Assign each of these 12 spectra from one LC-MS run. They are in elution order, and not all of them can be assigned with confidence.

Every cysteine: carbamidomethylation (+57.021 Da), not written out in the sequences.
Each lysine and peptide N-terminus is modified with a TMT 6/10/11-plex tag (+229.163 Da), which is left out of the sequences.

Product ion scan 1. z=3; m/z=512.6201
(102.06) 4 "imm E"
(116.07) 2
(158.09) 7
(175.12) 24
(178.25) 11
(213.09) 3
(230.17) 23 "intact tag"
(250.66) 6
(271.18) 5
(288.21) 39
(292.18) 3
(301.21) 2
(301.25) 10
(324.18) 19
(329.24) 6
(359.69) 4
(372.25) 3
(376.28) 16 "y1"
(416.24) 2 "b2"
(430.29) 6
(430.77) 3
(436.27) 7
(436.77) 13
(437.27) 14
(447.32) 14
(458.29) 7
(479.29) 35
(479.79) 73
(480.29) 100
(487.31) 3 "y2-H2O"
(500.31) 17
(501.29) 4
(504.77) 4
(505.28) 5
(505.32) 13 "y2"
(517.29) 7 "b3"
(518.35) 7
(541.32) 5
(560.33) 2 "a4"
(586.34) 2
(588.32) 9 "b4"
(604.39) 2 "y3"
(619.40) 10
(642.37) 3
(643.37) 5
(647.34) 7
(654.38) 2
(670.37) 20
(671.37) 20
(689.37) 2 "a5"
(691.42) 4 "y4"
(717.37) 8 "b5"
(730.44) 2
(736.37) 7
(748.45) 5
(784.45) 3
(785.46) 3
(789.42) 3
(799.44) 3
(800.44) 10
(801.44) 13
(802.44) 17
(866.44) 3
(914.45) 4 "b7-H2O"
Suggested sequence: GETAEQSVEK
Est. probability: 0.90
Other candidates: -
Elemental formula: C59[13C]8H112N14[15N]2O24
Organism: Desulfitobacterium hafniense

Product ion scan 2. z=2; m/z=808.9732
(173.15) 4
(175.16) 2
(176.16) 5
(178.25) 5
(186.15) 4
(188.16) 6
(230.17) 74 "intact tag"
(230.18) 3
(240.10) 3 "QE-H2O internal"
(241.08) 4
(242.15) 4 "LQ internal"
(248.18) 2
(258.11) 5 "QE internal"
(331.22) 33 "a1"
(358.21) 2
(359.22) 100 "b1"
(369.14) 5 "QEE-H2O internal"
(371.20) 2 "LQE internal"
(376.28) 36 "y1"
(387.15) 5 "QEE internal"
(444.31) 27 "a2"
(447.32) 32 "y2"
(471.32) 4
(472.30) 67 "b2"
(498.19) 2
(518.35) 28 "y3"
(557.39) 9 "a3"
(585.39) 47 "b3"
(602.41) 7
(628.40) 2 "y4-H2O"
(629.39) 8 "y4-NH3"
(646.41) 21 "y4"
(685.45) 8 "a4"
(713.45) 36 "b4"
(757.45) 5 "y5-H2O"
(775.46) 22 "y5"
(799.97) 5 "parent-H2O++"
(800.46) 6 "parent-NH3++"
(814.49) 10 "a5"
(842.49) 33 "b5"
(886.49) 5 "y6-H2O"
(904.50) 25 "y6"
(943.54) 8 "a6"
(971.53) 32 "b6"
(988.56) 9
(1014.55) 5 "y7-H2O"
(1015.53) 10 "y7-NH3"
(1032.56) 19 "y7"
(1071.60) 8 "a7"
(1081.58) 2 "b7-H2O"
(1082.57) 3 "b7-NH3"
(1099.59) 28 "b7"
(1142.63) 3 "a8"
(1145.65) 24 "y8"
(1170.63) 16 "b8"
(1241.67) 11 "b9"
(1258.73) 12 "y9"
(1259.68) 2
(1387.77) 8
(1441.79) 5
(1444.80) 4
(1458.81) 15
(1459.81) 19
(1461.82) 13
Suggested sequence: EILQEEQAAK
Est. probability: 0.99
Other candidates: -
Elemental formula: C65[13C]8H123N15[15N]2O23
Organism: Desulfitobacterium hafniense

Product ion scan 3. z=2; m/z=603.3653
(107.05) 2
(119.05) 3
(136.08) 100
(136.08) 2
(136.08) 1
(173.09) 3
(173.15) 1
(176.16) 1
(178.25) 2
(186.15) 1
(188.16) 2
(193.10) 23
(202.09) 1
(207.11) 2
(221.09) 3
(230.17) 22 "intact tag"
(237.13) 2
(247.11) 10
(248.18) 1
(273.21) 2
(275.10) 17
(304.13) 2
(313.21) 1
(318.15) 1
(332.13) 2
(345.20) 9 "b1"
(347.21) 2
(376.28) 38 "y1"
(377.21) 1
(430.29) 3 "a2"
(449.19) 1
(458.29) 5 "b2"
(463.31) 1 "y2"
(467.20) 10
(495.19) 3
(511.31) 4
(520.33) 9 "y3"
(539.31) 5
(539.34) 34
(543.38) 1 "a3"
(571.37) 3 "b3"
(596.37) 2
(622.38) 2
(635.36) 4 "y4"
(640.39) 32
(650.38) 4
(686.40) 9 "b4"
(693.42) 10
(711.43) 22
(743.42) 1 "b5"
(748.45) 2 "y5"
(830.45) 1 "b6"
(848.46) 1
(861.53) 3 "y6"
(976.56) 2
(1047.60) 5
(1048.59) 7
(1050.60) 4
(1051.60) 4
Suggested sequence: DLLDGSK
Est. probability: 0.99
Other candidates: -
Elemental formula: C47[13C]8H94N10[15N]2O17
Organism: Desulfitobacterium hafniense

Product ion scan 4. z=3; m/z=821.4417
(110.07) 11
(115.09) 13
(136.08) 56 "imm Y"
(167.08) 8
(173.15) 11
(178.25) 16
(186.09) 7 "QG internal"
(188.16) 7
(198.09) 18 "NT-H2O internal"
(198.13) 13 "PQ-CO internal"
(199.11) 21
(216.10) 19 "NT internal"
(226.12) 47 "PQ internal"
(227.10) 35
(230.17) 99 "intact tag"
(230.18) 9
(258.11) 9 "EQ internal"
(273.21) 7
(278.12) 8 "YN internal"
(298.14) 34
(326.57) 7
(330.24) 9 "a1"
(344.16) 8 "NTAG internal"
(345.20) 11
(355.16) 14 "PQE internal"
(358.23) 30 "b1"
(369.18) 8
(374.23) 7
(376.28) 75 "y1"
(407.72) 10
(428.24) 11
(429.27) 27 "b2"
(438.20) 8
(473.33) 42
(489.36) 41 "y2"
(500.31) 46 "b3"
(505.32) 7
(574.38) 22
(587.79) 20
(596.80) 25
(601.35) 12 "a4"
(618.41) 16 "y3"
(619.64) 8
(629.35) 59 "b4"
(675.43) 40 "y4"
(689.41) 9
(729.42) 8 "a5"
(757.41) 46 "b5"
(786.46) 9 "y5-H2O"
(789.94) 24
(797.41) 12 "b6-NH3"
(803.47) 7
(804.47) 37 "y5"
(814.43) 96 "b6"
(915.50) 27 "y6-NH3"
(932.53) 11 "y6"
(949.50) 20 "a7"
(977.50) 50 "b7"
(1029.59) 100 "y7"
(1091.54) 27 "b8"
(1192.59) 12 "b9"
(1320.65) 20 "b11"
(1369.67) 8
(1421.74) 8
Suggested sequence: QAAEQGYNTAGIPQEGELK
Est. probability: 0.99
Other candidates: -
Elemental formula: C101[13C]8H174N26[15N]2O36
Organism: Desulfitobacterium hafniense

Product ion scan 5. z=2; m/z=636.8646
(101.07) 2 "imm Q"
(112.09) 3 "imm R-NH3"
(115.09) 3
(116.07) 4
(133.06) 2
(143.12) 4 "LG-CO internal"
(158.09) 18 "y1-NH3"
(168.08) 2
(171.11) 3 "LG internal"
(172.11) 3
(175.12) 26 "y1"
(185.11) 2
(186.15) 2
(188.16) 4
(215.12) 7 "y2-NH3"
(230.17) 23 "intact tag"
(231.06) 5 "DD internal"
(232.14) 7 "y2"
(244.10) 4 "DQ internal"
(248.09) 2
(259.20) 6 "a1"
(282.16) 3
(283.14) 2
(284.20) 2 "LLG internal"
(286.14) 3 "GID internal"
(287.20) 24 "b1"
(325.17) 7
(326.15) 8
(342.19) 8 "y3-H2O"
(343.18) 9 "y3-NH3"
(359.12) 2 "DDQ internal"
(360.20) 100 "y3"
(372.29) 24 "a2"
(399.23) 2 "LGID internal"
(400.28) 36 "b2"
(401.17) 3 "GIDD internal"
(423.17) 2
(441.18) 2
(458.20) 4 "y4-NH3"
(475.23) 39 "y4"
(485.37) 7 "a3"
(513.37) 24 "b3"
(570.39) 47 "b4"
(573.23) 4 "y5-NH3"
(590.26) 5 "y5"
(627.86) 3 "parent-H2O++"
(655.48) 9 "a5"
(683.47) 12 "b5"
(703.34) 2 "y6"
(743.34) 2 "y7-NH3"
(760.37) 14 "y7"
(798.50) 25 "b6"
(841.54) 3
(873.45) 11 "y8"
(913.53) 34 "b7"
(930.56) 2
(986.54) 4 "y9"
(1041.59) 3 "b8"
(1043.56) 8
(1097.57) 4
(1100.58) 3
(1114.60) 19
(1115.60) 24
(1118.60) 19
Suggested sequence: GLLGIDDQGR
Est. probability: 0.99
Other candidates: -
Elemental formula: C51[13C]4H94N15[15N]O18
Organism: Desulfitobacterium hafniense

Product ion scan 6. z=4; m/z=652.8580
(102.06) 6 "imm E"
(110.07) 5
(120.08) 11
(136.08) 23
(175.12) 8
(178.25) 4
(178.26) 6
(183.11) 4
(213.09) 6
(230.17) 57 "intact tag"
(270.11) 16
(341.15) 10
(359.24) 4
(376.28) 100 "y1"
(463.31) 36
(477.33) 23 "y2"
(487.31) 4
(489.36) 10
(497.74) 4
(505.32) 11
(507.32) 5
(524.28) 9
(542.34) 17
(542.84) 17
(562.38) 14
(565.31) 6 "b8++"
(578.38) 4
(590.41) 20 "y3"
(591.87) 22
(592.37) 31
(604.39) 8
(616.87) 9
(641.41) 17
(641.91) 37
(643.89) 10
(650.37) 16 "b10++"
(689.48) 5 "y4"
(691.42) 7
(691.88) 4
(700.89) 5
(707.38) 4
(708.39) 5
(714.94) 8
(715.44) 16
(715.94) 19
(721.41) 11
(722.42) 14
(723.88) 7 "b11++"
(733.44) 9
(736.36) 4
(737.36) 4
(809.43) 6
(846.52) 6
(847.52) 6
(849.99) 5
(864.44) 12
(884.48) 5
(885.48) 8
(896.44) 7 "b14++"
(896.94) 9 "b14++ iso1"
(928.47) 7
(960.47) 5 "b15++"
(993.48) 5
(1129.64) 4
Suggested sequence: TGEVVREELGM(+15.99)TEDQVLTK
Est. probability: 0.90
Other candidates: -
Elemental formula: C105[13C]8H192N26[15N]2O39S
Organism: Desulfitobacterium hafniense

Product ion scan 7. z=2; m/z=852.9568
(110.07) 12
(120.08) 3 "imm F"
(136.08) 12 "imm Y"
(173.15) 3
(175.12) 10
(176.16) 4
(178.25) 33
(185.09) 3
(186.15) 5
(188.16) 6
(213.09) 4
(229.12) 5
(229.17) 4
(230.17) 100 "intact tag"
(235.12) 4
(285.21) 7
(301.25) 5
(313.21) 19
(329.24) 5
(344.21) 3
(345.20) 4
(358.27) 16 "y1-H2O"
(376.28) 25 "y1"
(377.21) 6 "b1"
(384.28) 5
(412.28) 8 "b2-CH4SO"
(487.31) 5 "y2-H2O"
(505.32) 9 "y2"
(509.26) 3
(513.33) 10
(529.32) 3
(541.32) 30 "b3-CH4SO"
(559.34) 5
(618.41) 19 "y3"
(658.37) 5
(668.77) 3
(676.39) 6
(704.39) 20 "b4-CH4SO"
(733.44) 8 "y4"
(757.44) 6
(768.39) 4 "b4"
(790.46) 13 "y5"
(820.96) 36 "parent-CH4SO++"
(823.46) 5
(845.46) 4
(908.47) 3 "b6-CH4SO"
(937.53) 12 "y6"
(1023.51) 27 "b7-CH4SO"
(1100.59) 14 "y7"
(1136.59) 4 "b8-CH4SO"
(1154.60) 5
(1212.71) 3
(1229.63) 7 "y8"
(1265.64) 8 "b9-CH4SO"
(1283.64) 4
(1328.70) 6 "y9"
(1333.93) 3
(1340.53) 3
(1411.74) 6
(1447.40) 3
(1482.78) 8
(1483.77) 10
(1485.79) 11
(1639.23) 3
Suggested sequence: M(+15.99)VEYFGDLEK
Est. probability: 0.99
Other candidates: -
Elemental formula: C72[13C]8H123N13[15N]2O23S
Organism: Desulfitobacterium hafniense

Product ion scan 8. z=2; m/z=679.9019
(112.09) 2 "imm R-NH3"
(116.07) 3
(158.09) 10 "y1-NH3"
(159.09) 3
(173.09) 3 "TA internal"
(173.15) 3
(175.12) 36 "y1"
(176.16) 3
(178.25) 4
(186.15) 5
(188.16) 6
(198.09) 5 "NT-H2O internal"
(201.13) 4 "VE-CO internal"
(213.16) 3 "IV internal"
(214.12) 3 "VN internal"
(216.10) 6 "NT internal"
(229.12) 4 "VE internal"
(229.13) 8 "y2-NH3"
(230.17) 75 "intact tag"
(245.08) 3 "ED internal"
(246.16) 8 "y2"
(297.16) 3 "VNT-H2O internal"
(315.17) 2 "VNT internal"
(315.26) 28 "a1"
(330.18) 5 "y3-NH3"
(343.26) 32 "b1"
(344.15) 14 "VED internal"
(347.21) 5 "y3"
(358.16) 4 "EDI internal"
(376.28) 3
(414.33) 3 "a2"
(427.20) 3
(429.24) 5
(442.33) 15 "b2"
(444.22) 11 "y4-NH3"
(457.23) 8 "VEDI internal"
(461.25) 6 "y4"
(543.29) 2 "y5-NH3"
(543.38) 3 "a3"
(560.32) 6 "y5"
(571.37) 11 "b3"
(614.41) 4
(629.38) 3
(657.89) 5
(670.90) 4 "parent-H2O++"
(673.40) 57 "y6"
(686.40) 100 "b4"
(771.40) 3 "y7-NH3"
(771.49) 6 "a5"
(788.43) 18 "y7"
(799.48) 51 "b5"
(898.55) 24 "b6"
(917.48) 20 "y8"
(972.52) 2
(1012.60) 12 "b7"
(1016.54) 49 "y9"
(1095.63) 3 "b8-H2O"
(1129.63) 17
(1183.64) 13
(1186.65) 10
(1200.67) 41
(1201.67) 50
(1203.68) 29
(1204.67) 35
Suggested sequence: IVEDIVNTAR
Est. probability: 0.99
Other candidates: -
Elemental formula: C56[13C]4H104N15[15N]O19
Organism: Desulfitobacterium hafniense

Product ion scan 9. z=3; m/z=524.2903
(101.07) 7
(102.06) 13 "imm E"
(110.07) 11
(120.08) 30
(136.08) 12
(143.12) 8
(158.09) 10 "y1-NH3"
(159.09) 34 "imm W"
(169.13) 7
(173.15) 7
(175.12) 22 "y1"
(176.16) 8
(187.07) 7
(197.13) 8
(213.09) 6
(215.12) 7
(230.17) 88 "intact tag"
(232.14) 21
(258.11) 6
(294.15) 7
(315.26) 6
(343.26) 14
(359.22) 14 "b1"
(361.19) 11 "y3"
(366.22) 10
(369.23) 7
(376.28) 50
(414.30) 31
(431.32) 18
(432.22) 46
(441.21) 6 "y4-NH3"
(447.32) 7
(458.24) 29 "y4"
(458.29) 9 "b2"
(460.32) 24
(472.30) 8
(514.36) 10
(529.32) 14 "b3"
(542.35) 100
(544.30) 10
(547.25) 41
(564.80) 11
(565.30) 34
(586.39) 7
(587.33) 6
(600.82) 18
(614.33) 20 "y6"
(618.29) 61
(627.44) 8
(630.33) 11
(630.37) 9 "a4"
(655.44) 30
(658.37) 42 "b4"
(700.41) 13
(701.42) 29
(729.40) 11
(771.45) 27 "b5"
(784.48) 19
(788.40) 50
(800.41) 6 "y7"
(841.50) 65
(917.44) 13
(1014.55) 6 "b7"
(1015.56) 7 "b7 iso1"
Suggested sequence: EVAELWGVPADR
Est. probability: 0.99
Other candidates: -
Elemental formula: C68[13C]4H112N17[15N]O21
Organism: Desulfitobacterium hafniense
Likely also present: LAQLEGLADAEGR (3+), giving y2 232.14 | b2 414.30 | y4 432.22 | b3 542.35 | y5 547.25 | y6 618.29 | b4 655.44 | b5 784.48 | y8 788.40 | b6 841.50 | y9 917.44

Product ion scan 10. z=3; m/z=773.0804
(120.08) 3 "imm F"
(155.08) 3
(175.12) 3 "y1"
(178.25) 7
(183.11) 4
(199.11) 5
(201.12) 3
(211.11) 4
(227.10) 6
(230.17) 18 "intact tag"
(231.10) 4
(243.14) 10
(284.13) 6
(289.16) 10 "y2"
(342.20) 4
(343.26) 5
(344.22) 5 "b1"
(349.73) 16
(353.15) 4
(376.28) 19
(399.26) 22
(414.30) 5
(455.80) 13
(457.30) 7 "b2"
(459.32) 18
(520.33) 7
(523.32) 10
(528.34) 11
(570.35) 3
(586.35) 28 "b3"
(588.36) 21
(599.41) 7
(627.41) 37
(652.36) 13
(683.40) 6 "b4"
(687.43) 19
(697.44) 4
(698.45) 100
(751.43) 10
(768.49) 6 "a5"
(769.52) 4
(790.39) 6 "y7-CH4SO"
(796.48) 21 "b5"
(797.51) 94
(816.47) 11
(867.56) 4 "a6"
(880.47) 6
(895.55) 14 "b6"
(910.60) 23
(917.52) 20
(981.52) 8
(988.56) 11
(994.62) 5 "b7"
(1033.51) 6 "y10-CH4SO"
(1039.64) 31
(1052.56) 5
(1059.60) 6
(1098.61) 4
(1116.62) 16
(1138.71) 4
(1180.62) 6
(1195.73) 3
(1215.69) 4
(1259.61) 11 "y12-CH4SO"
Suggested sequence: NLEPLVVPEGSVFVM(+15.99)GDNR
Est. probability: 0.90
Other candidates: -
Elemental formula: C99[13C]4H166N25[15N]O32S
Organism: Desulfitobacterium hafniense

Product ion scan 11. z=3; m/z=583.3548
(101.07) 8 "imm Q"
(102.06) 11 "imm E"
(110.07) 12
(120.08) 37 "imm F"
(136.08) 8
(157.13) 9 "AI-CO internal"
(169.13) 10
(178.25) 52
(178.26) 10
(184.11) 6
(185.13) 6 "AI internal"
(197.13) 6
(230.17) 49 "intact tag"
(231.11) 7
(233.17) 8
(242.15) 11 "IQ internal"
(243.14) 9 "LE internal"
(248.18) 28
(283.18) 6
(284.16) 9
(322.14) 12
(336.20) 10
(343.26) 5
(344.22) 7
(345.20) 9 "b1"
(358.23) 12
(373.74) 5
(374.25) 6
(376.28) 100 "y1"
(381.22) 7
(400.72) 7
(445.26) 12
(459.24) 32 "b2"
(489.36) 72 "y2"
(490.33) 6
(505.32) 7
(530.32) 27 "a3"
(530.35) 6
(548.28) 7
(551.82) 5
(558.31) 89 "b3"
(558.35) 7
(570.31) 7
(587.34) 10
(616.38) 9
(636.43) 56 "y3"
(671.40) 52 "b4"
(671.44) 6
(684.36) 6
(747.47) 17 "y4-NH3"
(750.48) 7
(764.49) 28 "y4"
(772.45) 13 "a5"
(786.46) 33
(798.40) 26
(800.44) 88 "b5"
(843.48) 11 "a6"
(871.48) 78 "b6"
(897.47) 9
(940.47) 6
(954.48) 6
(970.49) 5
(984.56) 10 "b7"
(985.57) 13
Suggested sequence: DNVLEAIQFLK
Est. probability: 0.99
Other candidates: -
Elemental formula: C75[13C]8H136N16[15N]2O22
Organism: Desulfitobacterium hafniense

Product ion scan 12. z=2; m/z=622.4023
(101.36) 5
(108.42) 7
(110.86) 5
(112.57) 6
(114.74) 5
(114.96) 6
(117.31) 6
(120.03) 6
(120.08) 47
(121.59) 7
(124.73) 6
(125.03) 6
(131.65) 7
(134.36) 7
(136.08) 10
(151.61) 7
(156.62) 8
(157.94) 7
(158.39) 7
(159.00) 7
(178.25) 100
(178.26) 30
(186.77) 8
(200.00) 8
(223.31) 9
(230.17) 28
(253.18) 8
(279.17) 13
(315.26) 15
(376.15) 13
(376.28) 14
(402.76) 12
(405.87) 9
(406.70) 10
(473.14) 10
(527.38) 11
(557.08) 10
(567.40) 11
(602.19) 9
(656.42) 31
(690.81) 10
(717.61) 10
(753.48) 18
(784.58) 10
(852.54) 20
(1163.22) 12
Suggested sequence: no peptide assigned

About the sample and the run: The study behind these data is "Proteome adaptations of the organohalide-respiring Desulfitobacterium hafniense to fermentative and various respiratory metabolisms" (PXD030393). Organism(s): Desulfitobacterium hafniense DCB-2. The proteins were cleaved with trypsin. Instrument: Orbitrap Fusion Lumos; fragmentation: HCD.